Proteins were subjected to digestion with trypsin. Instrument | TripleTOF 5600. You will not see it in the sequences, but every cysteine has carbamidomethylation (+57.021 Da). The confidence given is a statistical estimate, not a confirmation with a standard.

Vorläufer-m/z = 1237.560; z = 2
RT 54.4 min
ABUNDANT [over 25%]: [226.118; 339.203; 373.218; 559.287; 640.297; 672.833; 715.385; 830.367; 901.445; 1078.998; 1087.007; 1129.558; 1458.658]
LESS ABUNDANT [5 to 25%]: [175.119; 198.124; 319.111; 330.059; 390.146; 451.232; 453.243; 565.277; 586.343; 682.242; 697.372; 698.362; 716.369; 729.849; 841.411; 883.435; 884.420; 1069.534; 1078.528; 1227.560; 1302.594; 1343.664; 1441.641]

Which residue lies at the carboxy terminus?
That is arginine (R).

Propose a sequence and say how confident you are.
DADPQINFDDVDLDADEGRPTR (99%)

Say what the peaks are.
{"226.118": "internal PQ", "1087.007": "y19^2+", "901.445": "y8", "715.385": "y6", "1129.558": "y10", "1458.658": "b13", "373.218": "y3", "339.203": "internal PQI", "640.297": "b6", "698.362": "y6-NH3", "1441.641": "y13-NH3", "1343.664": "y12", "884.420": "y8-NH3", "175.119": "y1", "729.849": "y13^2+", "453.243": "internal PQIN", "1227.560": "y11-NH3", "586.343": "y5", "883.435": "y8-H2O", "697.372": "y6-H2O", "198.124": "internal PQ-CO"}

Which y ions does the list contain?
y1, y3, y5, y6, y8, y10, y12, y13 and y19.

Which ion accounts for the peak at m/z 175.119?
Ion y1 is the peak at m/z 175.119: the last residue (R), charge 1+.

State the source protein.
Cell division protein DamX (damX, A0A378FUS3), residues 29 to 50 (other genes whose proteins hold it: 2).

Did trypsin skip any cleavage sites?
No missed sites.